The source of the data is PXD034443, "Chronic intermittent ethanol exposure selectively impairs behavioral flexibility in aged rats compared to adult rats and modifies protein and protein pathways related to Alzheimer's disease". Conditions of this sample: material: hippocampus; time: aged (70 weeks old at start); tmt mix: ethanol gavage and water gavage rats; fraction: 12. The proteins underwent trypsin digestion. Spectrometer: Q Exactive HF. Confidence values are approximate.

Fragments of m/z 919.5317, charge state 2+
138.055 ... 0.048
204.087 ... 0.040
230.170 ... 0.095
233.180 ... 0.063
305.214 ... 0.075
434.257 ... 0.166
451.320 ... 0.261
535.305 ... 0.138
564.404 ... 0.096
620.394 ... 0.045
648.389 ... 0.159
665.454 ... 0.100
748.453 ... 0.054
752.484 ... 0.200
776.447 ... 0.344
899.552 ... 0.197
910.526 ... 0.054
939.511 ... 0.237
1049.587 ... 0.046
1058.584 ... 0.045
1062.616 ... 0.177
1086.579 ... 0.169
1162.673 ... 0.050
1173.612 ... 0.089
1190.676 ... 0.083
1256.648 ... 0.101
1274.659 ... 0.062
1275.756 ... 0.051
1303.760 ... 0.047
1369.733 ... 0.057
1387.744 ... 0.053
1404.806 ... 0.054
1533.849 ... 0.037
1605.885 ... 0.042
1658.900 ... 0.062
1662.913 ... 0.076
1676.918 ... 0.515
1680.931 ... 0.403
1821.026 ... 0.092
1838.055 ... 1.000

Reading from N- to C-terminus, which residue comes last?
That is lysine (K).

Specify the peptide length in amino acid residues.
The peptide is 10 residues long.

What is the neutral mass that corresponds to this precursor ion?
Neutral mass = 2 × (m/z − 1.00728) = 1837.049 Da.

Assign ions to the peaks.
451.32: y1 +K(tmtpro); 564.40: y2 +L; 665.45: y3 +T; 752.48: y4 +S; 899.55: y5 +F; 1062.62: y6 +Y; 1190.68: y7 +Q; 1303.76: y8 +L; 1404.81: y9 +T; 434.26: b1 +(tmtpro)-E; 535.31: b2 +T; 648.39: b3 +L; 776.45: b4 +Q; 939.51: b5 +Y; 1086.58: b6 +F; 1173.61: b7 +S; 1274.66: b8 +T; 1387.74: b9 +L; 1256.65: b8-H2O; 1369.73: b9-H2O; 620.39: a3; 748.45: a4; 1058.58: a6; 910.53: parent-H2O 2+; 1838.06: parent; 305.21: tag ion

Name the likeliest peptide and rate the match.
(tmtpro)-ETLQYFSTLK(tmtpro)
Probability: 99%
Not ruled out: none found